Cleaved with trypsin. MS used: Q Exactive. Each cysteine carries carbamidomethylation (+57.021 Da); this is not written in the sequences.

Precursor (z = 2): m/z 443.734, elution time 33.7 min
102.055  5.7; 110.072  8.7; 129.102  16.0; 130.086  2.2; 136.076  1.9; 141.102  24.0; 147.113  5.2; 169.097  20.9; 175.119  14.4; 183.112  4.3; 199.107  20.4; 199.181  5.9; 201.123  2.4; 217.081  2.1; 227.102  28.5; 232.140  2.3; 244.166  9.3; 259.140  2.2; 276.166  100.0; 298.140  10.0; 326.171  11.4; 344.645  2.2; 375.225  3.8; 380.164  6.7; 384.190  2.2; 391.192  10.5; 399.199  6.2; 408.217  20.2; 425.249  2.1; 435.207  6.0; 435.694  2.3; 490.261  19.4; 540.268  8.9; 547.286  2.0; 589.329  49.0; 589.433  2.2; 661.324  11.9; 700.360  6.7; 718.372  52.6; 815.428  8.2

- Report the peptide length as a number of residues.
  Residues: 8.

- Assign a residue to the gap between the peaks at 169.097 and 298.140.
  The observed gap, 129.043, agrees with the residue mass of glutamate (E), 129.043.

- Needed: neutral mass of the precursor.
  With 1.00728 as the proton mass, (m/z − 1.00728) × 2 = 885.453 Da.

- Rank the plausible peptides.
  APEVVDTR (confident)

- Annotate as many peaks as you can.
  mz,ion
276.166,y2
718.372,y6
589.329,y5
227.102,int. PE
141.102,a2
169.097,b2
199.107,int. PE-28
408.217,y7^2+
490.261,y4
175.119,y1
326.171,int. PEV
391.192,y3
298.140,b3
540.268,int. PEVVD
815.428,y7
700.360,y6-18
102.055,immonium E
259.140,y2-17
217.081,int. DT

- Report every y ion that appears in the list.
  y1, y2, y3, y4, y5, y6 and y7.